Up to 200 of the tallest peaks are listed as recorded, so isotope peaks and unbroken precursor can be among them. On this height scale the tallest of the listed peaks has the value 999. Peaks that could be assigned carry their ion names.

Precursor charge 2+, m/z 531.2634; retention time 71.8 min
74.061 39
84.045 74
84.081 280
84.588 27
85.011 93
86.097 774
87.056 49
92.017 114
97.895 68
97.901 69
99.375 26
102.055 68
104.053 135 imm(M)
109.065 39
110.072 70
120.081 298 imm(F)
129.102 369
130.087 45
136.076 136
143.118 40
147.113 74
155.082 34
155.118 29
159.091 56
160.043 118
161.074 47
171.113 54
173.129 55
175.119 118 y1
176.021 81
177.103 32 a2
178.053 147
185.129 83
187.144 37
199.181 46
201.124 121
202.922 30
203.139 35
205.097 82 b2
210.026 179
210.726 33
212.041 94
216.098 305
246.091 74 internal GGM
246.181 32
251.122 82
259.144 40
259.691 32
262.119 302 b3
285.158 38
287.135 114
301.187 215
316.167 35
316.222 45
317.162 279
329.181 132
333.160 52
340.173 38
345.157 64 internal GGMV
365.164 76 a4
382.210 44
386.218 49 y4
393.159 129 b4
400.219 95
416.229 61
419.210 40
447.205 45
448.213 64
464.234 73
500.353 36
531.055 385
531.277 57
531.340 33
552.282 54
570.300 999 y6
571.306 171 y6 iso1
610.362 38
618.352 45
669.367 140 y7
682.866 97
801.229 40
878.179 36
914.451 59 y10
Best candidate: FGGMVPSPGGR 0.99
Modified residues: none; Calculated mass: 1060.5124 Da; Mass error: -0.1 ppm; Explained intensity: 30%; Bonds covered: 7 of 10; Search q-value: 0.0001; Neutral mass: 1060.512 Da; Order not shown by the fragments: P6-S7, P8-G10

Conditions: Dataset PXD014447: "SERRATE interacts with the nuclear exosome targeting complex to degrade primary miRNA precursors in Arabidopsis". The origin of the sample is Arabidopsis thaliana. Digestion of the proteins employed trypsin. MS used: Q Exactive.